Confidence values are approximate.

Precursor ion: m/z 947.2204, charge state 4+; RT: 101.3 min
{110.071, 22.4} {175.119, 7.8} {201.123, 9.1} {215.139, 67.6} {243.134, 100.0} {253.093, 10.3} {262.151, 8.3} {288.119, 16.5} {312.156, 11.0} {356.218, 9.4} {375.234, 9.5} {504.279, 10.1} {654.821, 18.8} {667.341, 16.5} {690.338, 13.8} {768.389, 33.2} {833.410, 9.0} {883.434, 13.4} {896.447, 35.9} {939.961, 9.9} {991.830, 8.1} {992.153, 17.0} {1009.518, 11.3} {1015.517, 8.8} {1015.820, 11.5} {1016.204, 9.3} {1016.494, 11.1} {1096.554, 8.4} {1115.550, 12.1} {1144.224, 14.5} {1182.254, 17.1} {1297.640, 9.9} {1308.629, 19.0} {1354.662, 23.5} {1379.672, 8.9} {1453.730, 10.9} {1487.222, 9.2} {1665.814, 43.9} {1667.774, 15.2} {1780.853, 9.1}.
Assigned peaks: 110.071 Imm-H | 175.119 y1+ | 201.123 int(IS) | 215.139 a2+ | 243.134 b2+ | 253.093 int(HD) | 262.151 y2+ | 288.119 int(SEA) | 312.156 int(PDV) | 356.218 b3+ | 375.234 y3+ | 504.279 y4+ | 667.341 y5+ | 768.389 y6+ | 833.410 y15++ | 896.447 y7+ | 1096.554 y9+ | 1144.224 y32+++ | 1297.640 y11+ | 1354.662 y12+ | 1453.730 y13+ | 1487.222 y27++ | 1665.814 y15+
Plausible peptides:
1. LEISEAVAPGTRFPLESAHDPDVGSNSLQTYELSR - 99%
Precursor mass error: -0.5 ppm; Explained intensity: 70%; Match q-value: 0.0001; From protein: Protocadherin gamma-C3 (PCDHGC3, Q9UN70); Taxon: Homo sapiens; Precursor neutral mass: 3784.852 Da; Stretches of unproven order: L1-E2, S4-A8, P9-D20, P21-D22, S25-N26, S27-L28

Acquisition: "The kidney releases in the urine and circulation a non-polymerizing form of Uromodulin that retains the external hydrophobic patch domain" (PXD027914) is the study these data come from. The sample was sourced from Homo sapiens. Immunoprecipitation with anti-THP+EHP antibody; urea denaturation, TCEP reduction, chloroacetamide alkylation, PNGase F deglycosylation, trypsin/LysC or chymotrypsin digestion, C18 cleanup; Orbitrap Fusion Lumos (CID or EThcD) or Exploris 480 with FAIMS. The sample: material: urine; method: Orbitrap Exploris 480, FAIMS 3 compensation voltages, 180 min gradient. The protease here was trypsin. MS2 fragmentation method: HCD.